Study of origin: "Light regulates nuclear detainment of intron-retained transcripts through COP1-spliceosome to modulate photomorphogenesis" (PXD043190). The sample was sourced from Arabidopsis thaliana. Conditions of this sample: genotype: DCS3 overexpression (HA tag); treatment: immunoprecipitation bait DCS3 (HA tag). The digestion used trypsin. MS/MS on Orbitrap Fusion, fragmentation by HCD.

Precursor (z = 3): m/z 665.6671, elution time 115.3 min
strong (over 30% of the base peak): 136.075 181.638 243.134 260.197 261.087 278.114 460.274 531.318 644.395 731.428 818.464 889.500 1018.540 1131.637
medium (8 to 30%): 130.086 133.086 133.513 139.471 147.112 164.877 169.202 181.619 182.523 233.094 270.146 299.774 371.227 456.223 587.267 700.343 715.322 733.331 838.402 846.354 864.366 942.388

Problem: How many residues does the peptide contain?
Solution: A total of 18 residues.

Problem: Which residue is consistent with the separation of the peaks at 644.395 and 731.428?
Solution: The residue mass of serine (S) is 87.032, which matches the gap of 87.033.

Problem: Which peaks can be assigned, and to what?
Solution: 147.112 = y1; 260.197 = y2; 460.274 = y4; 531.318 = y5; 644.395 = y6; 731.428 = y7; 818.464 = y8; 889.500 = y9; 1018.540 = y10; 1131.637 = y11; 278.114 = b2; 733.331 = b6; 864.366 = b7; 130.086 = y1-NH3; 371.227 = y3-H2O; 261.087 = b2-NH3; 715.322 = b6-H2O; 846.354 = b7-H2O; 243.134 = LE internal; 270.146 = PAT internal; 456.223 = PATW internal; 587.267 = PATWM internal; 136.075 = imm(Y)

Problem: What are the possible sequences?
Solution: YNPATWMLEASSLAAELK
Confidence: firm, 99%

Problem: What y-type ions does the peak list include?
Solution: y1, y2, y4, y5, y6, y7, y8, y9, y10 and y11.